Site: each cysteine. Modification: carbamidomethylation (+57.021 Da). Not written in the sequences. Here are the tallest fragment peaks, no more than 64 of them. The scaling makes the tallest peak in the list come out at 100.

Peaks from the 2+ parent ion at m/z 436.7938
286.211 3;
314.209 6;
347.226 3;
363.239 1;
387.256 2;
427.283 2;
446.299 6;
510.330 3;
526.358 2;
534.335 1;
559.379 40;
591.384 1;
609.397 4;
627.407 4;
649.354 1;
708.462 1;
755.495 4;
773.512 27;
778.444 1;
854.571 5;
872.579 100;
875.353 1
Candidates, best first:
- VK(+86.04)IVTVK | highly likely
Elemental formula: C41H77N9O11
Calculated mass: 871.5743 Da
Error: -1.4 ppm
Bonds covered: 5 of 6
From protein: Phosphoglucomutase-1 (Pgm1, Q9D0F9)
Location: 2-8
Peak labels: 286.21 -> a2, 314.21 -> b2, 347.23 -> y3, 387.26 -> y6²⁺, 446.30 -> y4, 526.36 -> b4, 559.38 -> y5, 609.40 -> b5-H2O, 627.41 -> b5, 708.46 -> b6-H2O, 755.50 -> y6-H2O, 773.51 -> y6, 872.58 -> p

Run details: The material is from Mus musculus. Experimental condition: material: kidney. Peptides were produced with trypsin as the protease. Spectrometer: timsTOF Pro. The software merged each recognised isotope cluster into one peak at charge 1.